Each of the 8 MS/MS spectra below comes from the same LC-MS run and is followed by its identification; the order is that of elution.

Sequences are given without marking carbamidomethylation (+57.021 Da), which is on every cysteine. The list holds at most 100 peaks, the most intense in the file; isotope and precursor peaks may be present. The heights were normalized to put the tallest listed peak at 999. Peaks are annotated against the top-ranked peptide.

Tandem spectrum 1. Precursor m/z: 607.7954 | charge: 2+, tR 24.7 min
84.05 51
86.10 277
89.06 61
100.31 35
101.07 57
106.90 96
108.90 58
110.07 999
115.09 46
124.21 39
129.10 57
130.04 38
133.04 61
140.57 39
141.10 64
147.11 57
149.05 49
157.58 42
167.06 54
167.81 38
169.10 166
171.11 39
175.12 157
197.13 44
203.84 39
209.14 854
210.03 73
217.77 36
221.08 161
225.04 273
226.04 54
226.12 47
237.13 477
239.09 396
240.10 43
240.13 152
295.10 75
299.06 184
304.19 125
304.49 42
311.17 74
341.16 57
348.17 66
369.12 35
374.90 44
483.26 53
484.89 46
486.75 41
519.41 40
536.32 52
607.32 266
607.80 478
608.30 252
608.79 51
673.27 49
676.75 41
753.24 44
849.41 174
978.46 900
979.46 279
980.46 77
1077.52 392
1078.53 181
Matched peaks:
y_1 175.12
y_7 849.41
y_8 978.46
y_9 1077.52
b_2 237.13
b_3-H2O 348.17
a_2 209.14
precursor^2 607.80
E-H2O immonium 84.05
L/I immonium 86.10
H immonium 110.07
precursor^2 iso1 608.30
y_8 iso1 979.46
y_8 iso2 980.46
y_9 iso1 1078.53
Match: HVEAELETMR
P(correct): 90%
Modified residues: none; Calculated monoisotopic mass: 1213.5761 Da; Share of listed intensity explained: 60%

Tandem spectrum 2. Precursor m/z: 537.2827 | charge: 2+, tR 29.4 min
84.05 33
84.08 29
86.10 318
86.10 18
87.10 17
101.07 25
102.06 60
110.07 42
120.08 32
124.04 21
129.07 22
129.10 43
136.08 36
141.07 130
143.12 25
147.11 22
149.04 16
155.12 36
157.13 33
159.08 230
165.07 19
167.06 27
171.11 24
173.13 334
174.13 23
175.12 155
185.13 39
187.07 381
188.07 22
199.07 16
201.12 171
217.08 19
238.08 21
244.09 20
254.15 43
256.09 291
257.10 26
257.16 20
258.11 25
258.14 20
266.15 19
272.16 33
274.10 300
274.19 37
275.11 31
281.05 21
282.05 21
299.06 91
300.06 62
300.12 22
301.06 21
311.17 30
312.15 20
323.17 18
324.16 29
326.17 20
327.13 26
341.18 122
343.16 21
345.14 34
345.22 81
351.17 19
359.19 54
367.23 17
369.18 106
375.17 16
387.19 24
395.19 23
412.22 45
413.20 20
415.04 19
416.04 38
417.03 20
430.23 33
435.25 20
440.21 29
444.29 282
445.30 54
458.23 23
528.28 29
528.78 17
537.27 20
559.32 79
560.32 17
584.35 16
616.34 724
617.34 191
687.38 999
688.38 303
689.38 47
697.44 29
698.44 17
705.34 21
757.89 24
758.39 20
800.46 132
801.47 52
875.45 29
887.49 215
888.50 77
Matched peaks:
y_1 175.12
y_2 274.19
y_3 345.22
y_4 444.29
y_5 559.32
y_6 616.34
y_7 687.38
y_8 800.46
y_9 887.49
b_2 187.07
b_3 274.10
b_4 387.19
b_5 458.23
y_2-NH3 257.16
y_9-H2O^2 435.25
b_3-H2O 256.09
b_4-H2O 369.18
b_5-H2O 440.21
a_2 159.08
a_4 359.19
a_5 430.23
precursor-H2O^2 528.28
int(AG-CO) 101.07
int(AG) 129.07
int(VA-CO) 143.12
int(LA-CO) 157.13
int(VA) 171.11
int(SL-CO) 173.13
int(LA) 185.13
int(ES-H2O) 199.07
int(SL) 201.12
int(ES) 217.08
int(AGD) 244.09
int(SLA-H2O) 254.15
int(SLA) 272.16
int(AGDV) 343.16
E-H2O immonium 84.05
L/I immonium 86.10
E immonium 102.06
L/I immonium iso1 87.10
int(SL-CO) iso1 174.13
b_2 iso1 188.07
b_3-H2O iso1 257.10
b_3 iso1 275.11
y_4 iso1 445.30
precursor-H2O^2 iso1 528.78
y_5 iso1 560.32
y_6 iso1 617.34
y_7 iso1 688.38
y_7 iso2 689.38
y_8 iso1 801.47
y_9 iso1 888.50
Match: GESLAGDVAVR
P(correct): 99%
Modified residues: none; Calculated monoisotopic mass: 1072.5513 Da; Share of listed intensity explained: 81%

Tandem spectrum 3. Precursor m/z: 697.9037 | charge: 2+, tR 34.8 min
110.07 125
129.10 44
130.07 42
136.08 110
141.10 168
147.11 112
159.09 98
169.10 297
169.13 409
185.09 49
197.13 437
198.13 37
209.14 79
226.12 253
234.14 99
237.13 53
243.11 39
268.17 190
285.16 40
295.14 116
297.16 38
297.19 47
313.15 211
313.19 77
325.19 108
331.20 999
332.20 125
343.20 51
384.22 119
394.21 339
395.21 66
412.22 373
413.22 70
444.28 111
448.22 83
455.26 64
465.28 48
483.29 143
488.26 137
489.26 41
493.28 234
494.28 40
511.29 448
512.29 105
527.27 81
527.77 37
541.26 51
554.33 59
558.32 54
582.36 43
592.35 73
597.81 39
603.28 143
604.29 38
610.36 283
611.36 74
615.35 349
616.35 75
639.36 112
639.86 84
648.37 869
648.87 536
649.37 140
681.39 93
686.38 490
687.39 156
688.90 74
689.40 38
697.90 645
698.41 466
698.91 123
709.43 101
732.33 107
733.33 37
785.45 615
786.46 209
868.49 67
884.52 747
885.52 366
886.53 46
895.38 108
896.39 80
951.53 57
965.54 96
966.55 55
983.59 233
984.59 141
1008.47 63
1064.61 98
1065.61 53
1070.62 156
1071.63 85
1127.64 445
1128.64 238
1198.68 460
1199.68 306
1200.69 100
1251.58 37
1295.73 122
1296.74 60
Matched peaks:
y_1 147.11
y_2 234.14
y_3 331.20
y_4 444.28
y_5 558.32
y_6 615.35
y_7 686.38
y_8 785.45
y_9 884.52
y_10 983.59
y_11 1070.62
y_12 1127.64
y_13 1198.68
y_14 1295.73
y_14^2 648.37
b_2 197.13
b_3 268.17
b_4 325.19
b_5 412.22
b_6 511.29
b_7 610.36
b_8 709.43
b_11 951.53
b_12 1064.61
y_1-H2O 129.10
y_3-H2O 313.19
y_8-H2O^2 384.22
y_10-H2O^2 483.29
y_14-H2O^2 639.36
b_5-H2O 394.21
b_6-H2O 493.28
b_7-H2O 592.35
a_2 169.13
a_4 297.19
a_7 582.36
precursor-H2O^2 688.90
precursor^2 697.90
int(PA-CO) 141.10
int(PA) 169.10
int(PS) 185.09
int(PAG) 226.12
int(AGN) 243.11
int(GNL) 285.16
int(PAGS) 313.15
int(GSVV) 343.20
b_2 iso1 198.13
y_3 iso1 332.20
b_5-H2O iso1 395.21
b_5 iso1 413.22
b_6-H2O iso1 494.28
b_6 iso1 512.29
b_7 iso1 611.36
y_6 iso1 616.35
y_14-H2O^2 iso1 639.86
y_14^2 iso1 648.87
y_14^2 iso2 649.37
y_7 iso1 687.39
precursor-H2O^2 iso1 689.40
precursor^2 iso1 698.41
precursor^2 iso2 698.91
y_8 iso1 786.46
y_9 iso1 885.52
y_9 iso2 886.53
y_10 iso1 984.59
b_12 iso1 1065.61
y_11 iso1 1071.63
y_12 iso1 1128.64
y_13 iso1 1199.68
y_13 iso2 1200.69
y_14 iso1 1296.74
Match: VPAGSVVVAGNLPSK
P(correct): 99%
Modified residues: none; Calculated monoisotopic mass: 1393.7929 Da; Share of listed intensity explained: 87%

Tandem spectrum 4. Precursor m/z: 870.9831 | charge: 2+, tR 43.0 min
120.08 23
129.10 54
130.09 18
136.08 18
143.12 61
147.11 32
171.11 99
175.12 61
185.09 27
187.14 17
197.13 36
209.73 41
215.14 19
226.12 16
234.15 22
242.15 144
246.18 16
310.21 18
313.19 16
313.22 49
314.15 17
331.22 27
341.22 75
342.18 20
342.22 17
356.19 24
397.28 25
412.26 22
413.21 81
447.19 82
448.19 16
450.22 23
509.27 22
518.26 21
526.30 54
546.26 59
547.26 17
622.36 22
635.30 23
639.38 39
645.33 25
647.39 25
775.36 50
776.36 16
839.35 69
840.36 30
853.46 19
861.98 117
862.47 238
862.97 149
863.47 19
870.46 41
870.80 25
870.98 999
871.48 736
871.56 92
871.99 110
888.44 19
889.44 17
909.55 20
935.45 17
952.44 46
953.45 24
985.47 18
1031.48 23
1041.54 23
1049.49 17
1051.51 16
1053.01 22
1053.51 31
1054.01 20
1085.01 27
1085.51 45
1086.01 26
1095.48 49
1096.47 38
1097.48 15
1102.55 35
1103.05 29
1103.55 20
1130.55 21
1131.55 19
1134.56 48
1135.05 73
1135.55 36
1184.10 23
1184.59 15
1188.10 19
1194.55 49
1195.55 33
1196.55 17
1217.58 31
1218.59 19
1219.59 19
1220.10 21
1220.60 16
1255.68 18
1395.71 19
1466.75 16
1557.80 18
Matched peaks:
y_1 175.12
y_2 331.22
b_3 356.19
y_9-NH3 1041.54
precursor-H2O^2 861.98
precursor-NH3^2 862.47
precursor^2 870.98
precursor-NH3^2 iso1 862.97
precursor-NH3^2 iso2 863.47
precursor^2 iso1 871.48
precursor^2 iso2 871.99
Match: QVQITIAEELGVERR
P(correct): 90%
Modified residues: none; Calculated monoisotopic mass: 1739.9530 Da; Share of listed intensity explained: 47%
Probable second peptide in the scan: PSFDVVCEANM(+15.99)VEVK/2 at m/z 870.40, with y_1 147.11, b_2 185.09, y_2 246.18, b_4 447.19, b_5 546.26, b_6 645.33, y_8 935.45, y_9 1095.48, y_10 1194.55

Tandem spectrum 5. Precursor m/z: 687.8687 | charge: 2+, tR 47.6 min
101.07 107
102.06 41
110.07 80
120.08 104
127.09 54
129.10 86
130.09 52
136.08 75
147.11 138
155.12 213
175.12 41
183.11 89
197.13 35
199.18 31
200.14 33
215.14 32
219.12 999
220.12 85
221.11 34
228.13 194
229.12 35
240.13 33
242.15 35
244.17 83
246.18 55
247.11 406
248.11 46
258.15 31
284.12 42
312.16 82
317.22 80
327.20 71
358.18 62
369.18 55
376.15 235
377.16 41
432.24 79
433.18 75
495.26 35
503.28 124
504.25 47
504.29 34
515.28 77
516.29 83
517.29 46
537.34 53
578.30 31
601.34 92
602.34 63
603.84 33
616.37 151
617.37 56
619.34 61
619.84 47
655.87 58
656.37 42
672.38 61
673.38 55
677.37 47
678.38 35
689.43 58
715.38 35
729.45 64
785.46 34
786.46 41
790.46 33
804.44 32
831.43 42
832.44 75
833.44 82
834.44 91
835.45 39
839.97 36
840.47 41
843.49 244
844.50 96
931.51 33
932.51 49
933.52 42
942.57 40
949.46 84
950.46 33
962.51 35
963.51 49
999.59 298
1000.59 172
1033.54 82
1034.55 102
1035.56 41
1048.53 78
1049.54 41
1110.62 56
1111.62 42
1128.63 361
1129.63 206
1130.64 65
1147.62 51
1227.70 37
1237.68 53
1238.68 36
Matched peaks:
y_1 147.11
y_2 244.17
y_8 834.44
y_9 949.46
y_10 1048.53
b_2 228.13
b_3 327.20
y_1-H2O 129.10
y_1-NH3 130.09
a_2 200.14
F immonium 120.08
y_8 iso1 835.45
y_9 iso1 950.46
y_10 iso1 1049.54
Match: INVVDGFTVDAPK
P(correct): 90%
Modified residues: none; Calculated monoisotopic mass: 1373.7191 Da; Share of listed intensity explained: 13%

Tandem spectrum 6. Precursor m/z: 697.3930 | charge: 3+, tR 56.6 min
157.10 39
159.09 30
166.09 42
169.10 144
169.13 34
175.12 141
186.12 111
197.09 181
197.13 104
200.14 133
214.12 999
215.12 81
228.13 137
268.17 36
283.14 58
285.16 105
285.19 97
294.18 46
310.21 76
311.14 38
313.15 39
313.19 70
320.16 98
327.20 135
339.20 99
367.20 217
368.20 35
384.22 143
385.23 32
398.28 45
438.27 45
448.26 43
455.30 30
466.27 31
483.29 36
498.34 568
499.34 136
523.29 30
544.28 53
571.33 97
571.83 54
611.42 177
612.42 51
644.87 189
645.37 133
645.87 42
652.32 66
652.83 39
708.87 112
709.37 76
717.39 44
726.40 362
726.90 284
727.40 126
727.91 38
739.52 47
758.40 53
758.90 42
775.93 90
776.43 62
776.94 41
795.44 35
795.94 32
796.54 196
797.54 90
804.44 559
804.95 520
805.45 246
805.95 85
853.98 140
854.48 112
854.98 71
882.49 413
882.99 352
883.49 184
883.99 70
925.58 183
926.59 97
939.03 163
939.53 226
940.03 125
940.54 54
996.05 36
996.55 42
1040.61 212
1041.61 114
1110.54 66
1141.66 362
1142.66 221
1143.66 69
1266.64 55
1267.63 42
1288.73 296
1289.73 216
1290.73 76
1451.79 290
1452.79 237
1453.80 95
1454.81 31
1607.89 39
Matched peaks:
y_1 175.12
y_4 498.34
y_5 611.42
y_6 739.52
y_7 796.54
y_8 925.58
y_9 1040.61
y_10 1141.66
y_10^2 571.33
y_11 1288.73
y_11^2 644.87
y_12 1451.79
y_12^2 726.40
y_13^2 775.93
y_14 1607.89
y_14^2 804.44
y_15^2 853.98
y_16^2 882.49
y_17^2 939.03
y_18^2 996.05
b_2 214.12
b_3 327.20
b_4 384.22
b_5 483.29
y_12-H2O^2 717.39
y_14-H2O^2 795.44
b_2-NH3 197.09
b_4-NH3 367.20
b_5-NH3 466.27
b_6-NH3 523.29
a_2 186.12
a_5 455.30
int(GV) 157.10
int(NL-CO) 200.14
int(NL) 228.13
int(YF-CO) 283.14
int(NLG) 285.16
int(YF) 311.14
int(GVGV) 313.19
int(GVY) 320.16
b_2 iso1 215.12
b_4-NH3 iso1 368.20
b_4 iso1 385.23
y_4 iso1 499.34
y_10^2 iso1 571.83
y_5 iso1 612.42
y_11^2 iso1 645.37
y_11^2 iso2 645.87
y_12^2 iso1 726.90
y_12^2 iso2 727.40
y_12^2 iso3 727.91
y_13^2 iso1 776.43
y_13^2 iso2 776.94
y_14-H2O^2 iso1 795.94
y_7 iso1 797.54
y_14^2 iso1 804.95
y_14^2 iso2 805.45
y_14^2 iso3 805.95
y_15^2 iso1 854.48
y_15^2 iso2 854.98
y_16^2 iso1 882.99
y_16^2 iso2 883.49
y_16^2 iso3 883.99
y_8 iso1 926.59
y_17^2 iso1 939.53
y_17^2 iso2 940.03
y_17^2 iso3 940.54
y_18^2 iso1 996.55
y_9 iso1 1041.61
y_10 iso1 1142.66
y_10 iso2 1143.66
y_11 iso1 1289.73
y_11 iso2 1290.73
y_12 iso1 1452.79
y_12 iso2 1453.80
y_12 iso3 1454.81
Match: VNLGVGVYFTDEGKIPLLR
P(correct): 99%
Modified residues: none; Calculated monoisotopic mass: 2089.1572 Da; Share of listed intensity explained: 89%

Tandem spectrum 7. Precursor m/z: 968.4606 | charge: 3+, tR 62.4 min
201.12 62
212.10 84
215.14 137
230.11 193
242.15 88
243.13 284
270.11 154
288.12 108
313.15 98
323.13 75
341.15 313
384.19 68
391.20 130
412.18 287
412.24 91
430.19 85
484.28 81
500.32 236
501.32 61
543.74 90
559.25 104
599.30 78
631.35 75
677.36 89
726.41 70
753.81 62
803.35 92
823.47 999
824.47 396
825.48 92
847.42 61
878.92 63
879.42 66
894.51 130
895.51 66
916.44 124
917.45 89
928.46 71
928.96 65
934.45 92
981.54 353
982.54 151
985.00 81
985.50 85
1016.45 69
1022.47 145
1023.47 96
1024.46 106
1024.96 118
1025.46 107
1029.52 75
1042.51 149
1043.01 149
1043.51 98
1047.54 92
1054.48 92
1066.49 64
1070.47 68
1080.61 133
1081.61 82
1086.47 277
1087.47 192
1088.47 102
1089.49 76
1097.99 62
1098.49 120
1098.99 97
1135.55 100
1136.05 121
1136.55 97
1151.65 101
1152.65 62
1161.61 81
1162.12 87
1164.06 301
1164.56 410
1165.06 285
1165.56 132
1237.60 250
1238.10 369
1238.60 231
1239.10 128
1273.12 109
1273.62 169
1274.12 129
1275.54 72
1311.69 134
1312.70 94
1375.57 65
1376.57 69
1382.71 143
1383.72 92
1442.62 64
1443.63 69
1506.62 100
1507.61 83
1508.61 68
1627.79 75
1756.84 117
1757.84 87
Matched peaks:
y_4 500.32
y_6 726.41
y_7 823.47
y_7^2 412.24
y_8 894.51
y_9 981.54
y_10 1080.61
y_11 1151.65
y_13 1382.71
y_15 1627.79
y_16 1756.84
y_16^2 878.92
y_17^2 928.46
y_18^2 985.00
y_19^2 1042.51
y_20^2 1135.55
y_21^2 1164.06
y_22^2 1237.60
y_23^2 1273.12
b_3 288.12
b_5 430.19
y_4-NH3^2 242.15
b_3-H2O 270.11
b_4-H2O 341.15
b_5-H2O 412.18
b_6-H2O 559.25
int(GTA-H2O) 212.10
int(GTA) 230.11
int(TAAF) 391.20
int(PPEPQK) 677.36
y_4 iso1 501.32
y_7 iso1 824.47
y_7 iso2 825.48
y_16^2 iso1 879.42
y_8 iso1 895.51
y_17^2 iso1 928.96
y_9 iso1 982.54
y_18^2 iso1 985.50
y_19^2 iso1 1043.01
y_19^2 iso2 1043.51
y_10 iso1 1081.61
y_20^2 iso1 1136.05
y_20^2 iso2 1136.55
y_11 iso1 1152.65
y_21^2 iso1 1164.56
y_21^2 iso2 1165.06
y_21^2 iso3 1165.56
y_22^2 iso1 1238.10
y_22^2 iso2 1238.60
y_22^2 iso3 1239.10
y_23^2 iso1 1273.62
y_23^2 iso2 1274.12
y_13 iso1 1383.72
y_16 iso1 1757.84
Match: EGTAAFGWDLVENMACAVSAPPEPQKK
P(correct): 99%
Modified residues: only the fixed ones; Calculated monoisotopic mass: 2902.3630 Da; Share of listed intensity explained: 66%

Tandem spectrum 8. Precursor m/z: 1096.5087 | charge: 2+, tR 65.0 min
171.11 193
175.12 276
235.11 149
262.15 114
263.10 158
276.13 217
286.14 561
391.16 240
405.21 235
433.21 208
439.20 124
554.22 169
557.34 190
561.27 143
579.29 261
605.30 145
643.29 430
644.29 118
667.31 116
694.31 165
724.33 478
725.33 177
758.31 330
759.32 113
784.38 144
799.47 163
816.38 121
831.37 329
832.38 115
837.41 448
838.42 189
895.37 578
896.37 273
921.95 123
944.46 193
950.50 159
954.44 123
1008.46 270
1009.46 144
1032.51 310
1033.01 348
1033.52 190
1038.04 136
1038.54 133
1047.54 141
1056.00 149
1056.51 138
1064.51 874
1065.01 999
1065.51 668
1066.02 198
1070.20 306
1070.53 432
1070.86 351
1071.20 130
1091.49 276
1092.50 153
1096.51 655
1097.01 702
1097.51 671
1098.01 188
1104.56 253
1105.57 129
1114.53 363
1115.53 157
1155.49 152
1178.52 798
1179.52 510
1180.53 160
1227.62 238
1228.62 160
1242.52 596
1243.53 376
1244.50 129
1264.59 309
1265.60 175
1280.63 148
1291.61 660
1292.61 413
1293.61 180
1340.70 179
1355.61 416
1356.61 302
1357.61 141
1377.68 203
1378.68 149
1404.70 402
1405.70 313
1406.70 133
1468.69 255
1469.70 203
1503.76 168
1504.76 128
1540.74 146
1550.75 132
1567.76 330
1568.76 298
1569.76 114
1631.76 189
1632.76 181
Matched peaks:
y_1 175.12
y_2 262.15
y_5 643.29
y_6 758.31
y_7 895.37
y_8 1008.46
y_9 1155.49
y_10 1242.52
y_11 1355.61
y_12 1468.69
y_13 1631.76
y_13^2 816.38
b_2 171.11
b_3 286.14
b_4 433.21
b_5 561.27
b_6 724.33
b_7 837.41
b_8 950.50
y_5-CH4SO 579.29
y_6-CH4SO 694.31
y_7-CH4SO 831.37
y_8-CH4SO 944.46
y_9-CH4SO 1091.49
y_10-CH4SO 1178.52
y_11-CH4SO 1291.61
y_12-CH4SO 1404.70
y_13-CH4SO 1567.76
y_13-CH4SO^2 784.38
b_11-NH3 1280.63
a_4 405.21
precursor-CH4SO^2 1064.51
precursor^2 1096.51
int(DFQ) 391.16
int(FQY) 439.20
int(DFQY) 554.22
y_5 iso1 644.29
b_6 iso1 725.33
y_6 iso1 759.32
y_7-CH4SO iso1 832.38
b_7 iso1 838.42
y_7 iso1 896.37
y_8 iso1 1009.46
precursor-CH4SO^2 iso1 1065.01
precursor-CH4SO^2 iso2 1065.51
precursor-CH4SO^2 iso3 1066.02
y_9-CH4SO iso1 1092.50
precursor^2 iso1 1097.01
precursor^2 iso2 1097.51
precursor^2 iso3 1098.01
y_10-CH4SO iso1 1179.52
y_10-CH4SO iso2 1180.53
y_10 iso1 1243.53
y_11-CH4SO iso1 1292.61
y_11-CH4SO iso2 1293.61
y_11 iso1 1356.61
y_11 iso2 1357.61
y_12-CH4SO iso1 1405.70
y_12-CH4SO iso2 1406.70
y_12 iso1 1469.70
y_13-CH4SO iso1 1568.76
y_13-CH4SO iso2 1569.76
y_13 iso1 1632.76
Match: GIDFQYLLSM(+15.99)IHDSFM(+15.99)SR
P(correct): 99%
Modified residues: oxidation on M10 and oxidation on M16; Calculated monoisotopic mass: 2191.0078 Da; Share of listed intensity explained: 74%

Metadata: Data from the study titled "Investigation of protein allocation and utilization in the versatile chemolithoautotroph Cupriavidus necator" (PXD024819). Species of origin: Cupriavidus necator H16. The study asks how the chemolithoautotroph Cupriavidus necator H16 allocates its proteome across growth conditions. Cells were grown in chemostats limited by fructose, formate, succinate or ammonium, with the dilution (growth) rate raised stepwise from 0.05 to 0.25 per hour. Steady-state proteomes were quantified label-free and used to constrain a resource balance analysis model. Bead-beating lysis in urea/TEAB, DTT reduction, chloroacetamide alkylation, Lys-C and trypsin digestion, SPE cleanup; nanoLC C18 (50 cm) 90 min gradient on Q Exactive HF, data-dependent top-8 acquisition, label-free. Digestion: trypsin. For these measurements the instrument was Q Exactive HF and fragmentation was done by HCD.